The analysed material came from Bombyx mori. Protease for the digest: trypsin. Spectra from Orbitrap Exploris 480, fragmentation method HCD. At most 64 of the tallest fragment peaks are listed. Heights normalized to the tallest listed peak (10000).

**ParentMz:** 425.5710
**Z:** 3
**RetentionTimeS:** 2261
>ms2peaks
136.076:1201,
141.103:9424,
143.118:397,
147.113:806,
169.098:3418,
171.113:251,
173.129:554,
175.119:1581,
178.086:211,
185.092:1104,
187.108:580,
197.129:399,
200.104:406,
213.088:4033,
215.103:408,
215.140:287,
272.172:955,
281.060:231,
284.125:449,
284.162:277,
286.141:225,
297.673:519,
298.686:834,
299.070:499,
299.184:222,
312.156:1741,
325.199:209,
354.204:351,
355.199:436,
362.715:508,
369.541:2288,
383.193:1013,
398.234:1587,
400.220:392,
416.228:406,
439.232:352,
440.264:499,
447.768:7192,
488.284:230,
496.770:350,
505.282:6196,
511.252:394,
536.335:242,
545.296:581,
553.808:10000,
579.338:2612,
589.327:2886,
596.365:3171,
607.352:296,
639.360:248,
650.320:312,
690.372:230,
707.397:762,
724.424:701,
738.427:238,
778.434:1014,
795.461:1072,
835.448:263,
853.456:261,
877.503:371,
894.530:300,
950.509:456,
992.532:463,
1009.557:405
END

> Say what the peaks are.
141.103 is a2 | 143.118 is int VA-28 | 169.098 is b2 | 171.113 is int VA | 175.119 is y1 | 185.092 is int PD-28 | 187.108 is int DV-28 | 200.104 is int AQ | 213.088 is int PD | 215.103 is int DV | 272.172 is y2 | 284.125 is int APD | 286.141 is int DVA | 298.686 is y5^2 | 312.156 is int PDV | 325.199 is int PAR | 354.204 is y6-17^2 | 362.715 is y6^2 | 369.541 is y10^3 | 383.193 is int APDV | 398.234 is y7^2 | 447.768 is y8^2 | 496.770 is y9-17^2 | 505.282 is y9^2 | 511.252 is int PDVAQ | 545.296 is y10-17^2 | 553.808 is y10^2 | 579.338 is y5-17 | 589.327 is y11^2 | 596.365 is y5 | 707.397 is y6-17 | 724.424 is y6 | 778.434 is y7-17 | 795.461 is y7 | 877.503 is y8-17 | 894.530 is y8 | 992.532 is y9-17 | 1009.557 is y9

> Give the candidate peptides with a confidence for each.
PAPDVAQPARPR
ID confidence: near certain